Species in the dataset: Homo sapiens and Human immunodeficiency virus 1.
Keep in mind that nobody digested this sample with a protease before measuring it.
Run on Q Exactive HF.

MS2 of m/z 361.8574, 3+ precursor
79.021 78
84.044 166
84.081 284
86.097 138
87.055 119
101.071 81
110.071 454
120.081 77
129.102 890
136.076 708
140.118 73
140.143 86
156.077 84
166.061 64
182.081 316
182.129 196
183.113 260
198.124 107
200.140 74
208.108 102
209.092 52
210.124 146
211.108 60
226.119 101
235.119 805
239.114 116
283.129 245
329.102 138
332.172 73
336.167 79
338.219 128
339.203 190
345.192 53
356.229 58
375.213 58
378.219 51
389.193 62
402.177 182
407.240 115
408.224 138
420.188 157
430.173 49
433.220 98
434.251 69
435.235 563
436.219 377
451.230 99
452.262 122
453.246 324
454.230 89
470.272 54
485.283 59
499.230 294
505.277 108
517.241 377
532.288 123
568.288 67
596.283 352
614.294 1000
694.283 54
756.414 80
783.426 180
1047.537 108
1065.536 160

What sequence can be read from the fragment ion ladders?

The precursor ion (m/z 361.8574, charge 3+) has a neutral mass of 1082.550 Da.

y-ion series, C-terminus onward, starting at 19.018 (water plus a proton):
y1 182.081: +163.063 = Y
y2 283.129: +101.048 = T
y3 420.188: +137.059 = H
y4 517.241: +97.053 = P
y5 614.294: +97.053 = P
Remaining mass between the last y ion and MH+: 469.26 = a gap, left open

b series (read from the N-terminus; start 1.007, a proton):
b 356.229: +355.222 = a gap, left open
b 470.272: +114.043 = N

Combined: [355.222]NPPHTY. These steps give only the mass of each gap.

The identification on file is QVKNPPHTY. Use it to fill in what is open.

355.222 = QVK (calculated 355.222)
Whole peptide: calculated 1082.551 Da, measured 1082.550.

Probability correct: 99%
What each peak is: 84.044 is imm(Q-NH3), 84.081 is imm(K-NH3), 87.055 is imm(N), 101.071 is a1, 110.071 is imm(H), 136.076 is imm(Y), 182.081 is y1, 200.140 is a2, 210.124 is b2-H2O, 211.108 is b2-NH3, 235.119 is int PH, 239.114 is int HT, 283.129 is y2, 332.172 is int PPH, 336.167 is int PHT, 338.219 is b3-H2O, 339.203 is b3-NH3, 356.229 is b3, 402.177 is y3-H2O, 420.188 is y3, 433.220 is int PPHT, 452.262 is b4-H2O, 453.246 is b4-NH3, 470.272 is b4, 499.230 is y4-H2O, 517.241 is y4, 596.283 is y5-H2O, 614.294 is y5, 783.426 is b7-H2O